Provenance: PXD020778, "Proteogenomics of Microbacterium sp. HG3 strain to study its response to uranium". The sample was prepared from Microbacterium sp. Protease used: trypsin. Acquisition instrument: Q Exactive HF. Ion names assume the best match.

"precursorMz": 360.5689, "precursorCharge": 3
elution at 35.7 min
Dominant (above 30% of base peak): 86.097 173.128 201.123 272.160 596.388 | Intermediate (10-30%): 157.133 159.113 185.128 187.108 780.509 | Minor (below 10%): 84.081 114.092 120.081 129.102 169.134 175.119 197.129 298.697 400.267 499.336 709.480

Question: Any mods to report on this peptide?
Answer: Negative.

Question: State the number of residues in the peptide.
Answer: 10 residues long.

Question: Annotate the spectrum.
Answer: imm(K-NH3) at 84.08, imm(L/I) at 86.10, internal-IA-CO at 157.13, a2 at 159.11, internal-PV-CO at 169.13, internal-SI-CO at 173.13, y1 at 175.12, internal-IA at 185.13, b2 at 187.11, internal-PV at 197.13, internal-SI at 201.12, internal-SIA at 272.16, y5^2+ at 298.70, y3 at 400.27, y4 at 499.34, y5 at 596.39, y6 at 709.48, y7 at 780.51

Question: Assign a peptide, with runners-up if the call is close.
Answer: VSIAIPVKPR - confident, 99%

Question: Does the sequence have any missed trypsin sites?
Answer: None.